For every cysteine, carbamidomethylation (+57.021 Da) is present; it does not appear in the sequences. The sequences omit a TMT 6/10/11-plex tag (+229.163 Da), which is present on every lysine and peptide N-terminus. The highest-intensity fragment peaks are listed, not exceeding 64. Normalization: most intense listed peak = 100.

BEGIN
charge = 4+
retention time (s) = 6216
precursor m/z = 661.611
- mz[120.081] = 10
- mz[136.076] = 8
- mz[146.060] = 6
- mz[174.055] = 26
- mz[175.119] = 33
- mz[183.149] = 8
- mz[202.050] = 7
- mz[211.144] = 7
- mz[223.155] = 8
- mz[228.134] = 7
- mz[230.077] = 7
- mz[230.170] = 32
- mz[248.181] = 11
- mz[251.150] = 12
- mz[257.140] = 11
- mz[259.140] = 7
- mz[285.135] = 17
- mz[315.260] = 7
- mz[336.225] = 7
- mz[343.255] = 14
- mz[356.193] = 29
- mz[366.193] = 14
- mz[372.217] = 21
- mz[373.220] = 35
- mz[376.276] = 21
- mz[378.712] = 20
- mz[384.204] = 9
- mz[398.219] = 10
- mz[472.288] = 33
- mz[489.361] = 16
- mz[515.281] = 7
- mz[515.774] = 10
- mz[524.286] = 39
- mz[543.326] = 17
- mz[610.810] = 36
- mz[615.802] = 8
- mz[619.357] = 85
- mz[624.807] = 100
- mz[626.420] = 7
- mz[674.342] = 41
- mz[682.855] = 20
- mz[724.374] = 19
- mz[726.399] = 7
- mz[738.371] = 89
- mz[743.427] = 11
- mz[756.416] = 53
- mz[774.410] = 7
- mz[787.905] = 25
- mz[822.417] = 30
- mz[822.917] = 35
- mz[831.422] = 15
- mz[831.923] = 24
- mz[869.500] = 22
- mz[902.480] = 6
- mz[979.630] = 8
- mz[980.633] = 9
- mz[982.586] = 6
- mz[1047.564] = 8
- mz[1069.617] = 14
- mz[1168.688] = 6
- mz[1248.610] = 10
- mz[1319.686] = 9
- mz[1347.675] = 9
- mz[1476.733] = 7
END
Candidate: LREDEGTW(diox)VQVSLLHFVPTR
ID confidence: 90%
Other candidates: none
Calculated mass: 2642.4019 Da
Share of listed intensity explained: 74%
Cleavages seen: 14 of 19
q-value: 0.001
Protein: Myelin-associated glycoprotein (Mag, P20917)
Protein's organism: Mus musculus
Observed mass: 2642.415 Da
Matched peaks: 624.807 b8 2+, 738.371 b10 2+, 619.357 y5, 756.416 y6, 674.342 b9 2+, 373.220 y3, 822.917 b12-H2O 2+ isotope, 472.288 y4, 175.119 y1, 230.170 whole tag, 822.417 b12-H2O 2+, 356.193 y3-NH3, 787.905 b11 2+, 831.923 b12 2+ isotope, 869.500 y7, 372.217 b4 2+, 378.712 y6 2+, 285.135 internal HF, 831.422 b12 2+, 1069.617 y9, 343.255 b1, 251.150 internal LH, 257.140 internal HF-CO, 743.427 b4, 1248.610 b8, 398.219 internal LHF, 120.081 immonium F, 515.774 b7 2+, 384.204 internal HFV, 1347.675 b9, 1319.686 a9, 615.802 b8-H2O 2+, 223.155 internal LH-CO, 726.399 b4-NH3, 228.134 y4-NH3 2+, 315.260 a1, 259.140 y2-NH3, 1168.688 y10, 982.586 y8

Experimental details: The sample under study is from Mus musculus. Sample conditions: material: spinal cord, Triton X-100 insoluble fraction; extract: 0.5% Triton X-100 insoluble fraction. enzyme=trypsin. The mass spectrometer used for acquisition was Orbitrap Fusion Lumos.